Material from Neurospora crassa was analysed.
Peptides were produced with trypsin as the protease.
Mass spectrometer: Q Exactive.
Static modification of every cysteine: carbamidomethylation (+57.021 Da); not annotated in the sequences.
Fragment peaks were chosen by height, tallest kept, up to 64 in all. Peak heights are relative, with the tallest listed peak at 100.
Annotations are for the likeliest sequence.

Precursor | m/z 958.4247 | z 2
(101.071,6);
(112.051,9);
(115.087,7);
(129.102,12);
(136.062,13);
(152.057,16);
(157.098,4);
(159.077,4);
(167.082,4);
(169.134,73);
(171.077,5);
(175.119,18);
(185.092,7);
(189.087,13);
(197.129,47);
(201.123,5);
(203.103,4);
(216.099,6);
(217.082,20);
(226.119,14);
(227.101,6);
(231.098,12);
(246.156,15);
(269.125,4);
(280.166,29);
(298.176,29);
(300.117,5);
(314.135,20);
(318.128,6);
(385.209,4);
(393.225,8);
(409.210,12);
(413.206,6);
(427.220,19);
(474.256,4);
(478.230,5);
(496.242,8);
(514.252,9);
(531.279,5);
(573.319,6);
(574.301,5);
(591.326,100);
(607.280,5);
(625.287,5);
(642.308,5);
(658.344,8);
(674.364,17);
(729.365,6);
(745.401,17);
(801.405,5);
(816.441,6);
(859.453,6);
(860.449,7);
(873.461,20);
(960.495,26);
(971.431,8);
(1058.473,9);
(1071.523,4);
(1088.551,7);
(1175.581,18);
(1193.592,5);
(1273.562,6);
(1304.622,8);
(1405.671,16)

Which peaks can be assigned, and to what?
101.07 (Imm-Q), 169.13 (int(PV-CO)), 175.12 (y1+), 189.09 (a2+), 197.13 (int(PV)), 201.12 (int(VT)), 203.10 (int(TE-CO)), 216.10 (int(SQ)), 217.08 (b2+), 227.10 (int(EP)), 231.10 (int(TE)), 246.16 (y2+), 280.17 (int(PVT-H2O)), 298.18 (int(PVT)), 300.12 (int(TES-H2O)), 314.14 (b3+), 318.13 (int(TES)), 385.21 (a4+), 393.23 (y3+), 413.21 (b4+), 427.22 (int(EPVT)), 496.24 (b5-H2O+), 514.25 (b5+), 573.32 (y5-H2O+), 574.30 (y5-NH3+), 591.33 (y5+), 625.29 (b6-H2O+), 642.31 (int(PVTESQ)), 674.36 (y6-H3PO4+), 745.40 (y7-H3PO4+), 801.41 (y16-H3PO4++), 816.44 (y8-H3PO4+), 873.46 (y9-H3PO4+), 960.50 (y10-H3PO4+), 971.43 (y9+), 1058.47 (y10+), 1088.55 (y11-H3PO4+), 1175.58 (y12-H3PO4+), 1273.56 (y12+), 1304.62 (y13-H3PO4+), 1405.67 (y14-H3PO4+)

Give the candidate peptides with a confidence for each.
SEPVTESQSGAAT(ph)PTFAR
How sure: firm, 99%
Alternatives: none in contention